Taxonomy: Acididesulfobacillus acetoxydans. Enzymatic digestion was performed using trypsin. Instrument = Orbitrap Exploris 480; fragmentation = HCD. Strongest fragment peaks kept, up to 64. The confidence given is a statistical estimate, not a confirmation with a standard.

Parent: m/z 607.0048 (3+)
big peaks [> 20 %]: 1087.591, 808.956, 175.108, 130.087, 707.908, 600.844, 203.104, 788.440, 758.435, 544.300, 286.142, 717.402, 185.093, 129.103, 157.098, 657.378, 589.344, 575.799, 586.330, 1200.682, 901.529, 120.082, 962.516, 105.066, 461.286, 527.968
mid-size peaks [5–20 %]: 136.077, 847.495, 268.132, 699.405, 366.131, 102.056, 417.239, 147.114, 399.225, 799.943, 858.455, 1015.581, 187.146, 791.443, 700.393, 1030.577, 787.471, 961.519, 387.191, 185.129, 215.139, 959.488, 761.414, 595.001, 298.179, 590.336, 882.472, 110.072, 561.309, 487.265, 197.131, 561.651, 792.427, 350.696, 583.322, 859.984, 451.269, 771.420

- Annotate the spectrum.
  [(147.114, "y1 +K"), (461.286, "y4 +TGR"), (589.344, "y5 +Q"), (717.402, "y6 +Q"), (788.440, "y7 +A"), (901.529, "y8 +L"), (451.269, "y8^2"), (1030.577, "y9 +E"), (1087.591, "y10 +G"), (544.300, "y10^2"), (1200.682, "y11 +I"), (600.844, "y11^2"), (657.378, "y12^2 +L"), (707.908, "y13^2 +T"), (758.435, "y14^2 +T"), (808.956, "y15^2 +T"), (203.104, "b2 +TT"), (129.103, "y1-H2O"), (130.087, "y1-NH3"), (350.696, "y6-NH3^2"), (699.405, "y13-NH3^2"), (799.943, "y15-H2O^2"), (185.093, "b2-H2O"), (286.142, "b3-H2O"), (387.191, "b4-H2O"), (771.420, "b8-H2O"), (175.108, "a2"), (185.129, "LA internal"), (187.146, "TL-CO internal"), (197.131, "TL-H2O internal"), (215.139, "TL internal"), (417.239, "TTTL internal"), (102.056, "Imm-E")]

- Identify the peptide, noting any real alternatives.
  1. TTTTTLIGELAQQTGRK (0.99)

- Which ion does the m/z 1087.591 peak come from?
  That's y10 at m/z 1087.591, in other words the last 10 residues (GELAQQTGRK), charge 1+.

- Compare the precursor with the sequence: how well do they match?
  A theoretical m/z of 607.0022 puts the error at +4.3 ppm.

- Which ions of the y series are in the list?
  y1, y4, y5, y6, y7, y8, y9, y10, y11, y12, y13, y14 and y15.

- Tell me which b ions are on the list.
  b2.